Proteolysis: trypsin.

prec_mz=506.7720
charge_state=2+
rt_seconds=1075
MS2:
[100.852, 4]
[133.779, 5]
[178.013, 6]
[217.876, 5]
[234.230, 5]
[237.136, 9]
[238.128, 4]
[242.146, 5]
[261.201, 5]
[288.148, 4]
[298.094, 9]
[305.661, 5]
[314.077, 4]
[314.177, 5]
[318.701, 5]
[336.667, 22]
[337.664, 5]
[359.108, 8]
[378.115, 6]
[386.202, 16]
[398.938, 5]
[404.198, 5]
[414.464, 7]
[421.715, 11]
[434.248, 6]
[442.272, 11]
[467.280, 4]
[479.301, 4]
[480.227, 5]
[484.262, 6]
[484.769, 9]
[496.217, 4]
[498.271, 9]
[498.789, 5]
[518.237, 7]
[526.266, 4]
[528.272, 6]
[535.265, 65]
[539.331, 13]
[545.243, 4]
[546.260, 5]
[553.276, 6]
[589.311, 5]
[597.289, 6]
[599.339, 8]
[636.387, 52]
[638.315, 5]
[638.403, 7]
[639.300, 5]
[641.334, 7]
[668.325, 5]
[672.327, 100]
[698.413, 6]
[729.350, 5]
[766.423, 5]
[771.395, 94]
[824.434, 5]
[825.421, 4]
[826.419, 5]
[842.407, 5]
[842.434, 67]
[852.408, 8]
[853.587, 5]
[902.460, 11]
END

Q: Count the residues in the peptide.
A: 8 residues in total.

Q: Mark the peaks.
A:
m/z 237.14: internal VH
m/z 242.15: b2
m/z 336.67: y5^2
m/z 386.20: y6^2
m/z 421.72: y7^2
m/z 518.24: y4-NH3
m/z 535.27: y4
m/z 638.32: b5
m/z 672.33: y5
m/z 771.40: y6
m/z 824.43: y7-H2O
m/z 842.43: y7

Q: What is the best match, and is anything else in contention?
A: (cam)-IAVHC(cam)TVR, good

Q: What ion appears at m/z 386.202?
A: The ion y6^2 accounts for m/z 386.202: the last 6 residues (VHCTVR), charge 2+.

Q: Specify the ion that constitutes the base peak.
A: What appears at m/z 672.327 is y5, namely the last 5 residues (HCTVR), charge 1+.

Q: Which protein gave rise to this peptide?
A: Large ribosomal subunit protein uL5 (RPL11, P62913), residues 68 to 75.

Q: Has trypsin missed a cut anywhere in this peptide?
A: No.